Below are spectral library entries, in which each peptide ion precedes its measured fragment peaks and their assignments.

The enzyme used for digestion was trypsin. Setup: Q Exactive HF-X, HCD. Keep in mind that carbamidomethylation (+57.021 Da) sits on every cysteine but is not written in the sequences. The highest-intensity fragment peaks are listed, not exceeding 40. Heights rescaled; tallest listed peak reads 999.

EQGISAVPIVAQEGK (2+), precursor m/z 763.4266
119.083 150
129.068 89
129.104 82 y1-H2O
143.120 120
147.115 86 y1
195.079 86
198.090 83
230.117 220 a2
235.111 117
240.101 205 b2-H2O
258.112 144 b2
263.106 116
297.123 286 b3-H2O
315.134 214 b3
345.145 160
382.213 326
410.208 245 b4-H2O
461.241 75 y4
474.263 222
479.232 84
497.242 82 b5-H2O
532.280 169 y5
550.269 100
568.279 73 b6-H2O
605.303 76
631.350 108 y6
705.350 84
706.353 111
832.438 77
841.489 999 y8
933.484 108
934.484 135
940.560 171 y9
979.472 73
1011.599 141 y10
1032.550 70
1033.552 81
1098.630 443 y11
1268.736 136 y13
1295.656 169
Posterior probability: 0.99